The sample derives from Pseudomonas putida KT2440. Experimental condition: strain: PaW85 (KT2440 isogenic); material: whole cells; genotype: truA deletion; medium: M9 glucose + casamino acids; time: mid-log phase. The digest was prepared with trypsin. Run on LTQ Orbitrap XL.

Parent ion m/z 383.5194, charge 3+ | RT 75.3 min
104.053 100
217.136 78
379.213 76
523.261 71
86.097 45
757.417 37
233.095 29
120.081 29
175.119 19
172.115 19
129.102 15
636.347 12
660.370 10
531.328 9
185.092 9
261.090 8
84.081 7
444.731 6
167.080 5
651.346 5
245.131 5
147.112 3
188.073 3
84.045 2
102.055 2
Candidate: MEMPEDKIR (0.99)
Chemical formula: C47H81N13O16S2
Monoisotopic mass: 1147.5366 Da
Error: -0.2 ppm
Matched intensity: 58%
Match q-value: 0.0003
Source protein: RNA polymerase sigma factor RpoD (rpoD, P52327)
Observed mass: 1147.536 Da
Identified fragments: 84.045: immonium E-H2O, 84.081: immonium K-NH3, 86.097: immonium L/I, 102.055: immonium E, 104.053: immonium M, 175.119: y1, 233.095: a2, 261.090: b2, 379.213: y6(2+), 444.731: y7(2+), 531.328: y4, 660.370: y5, 757.417: y6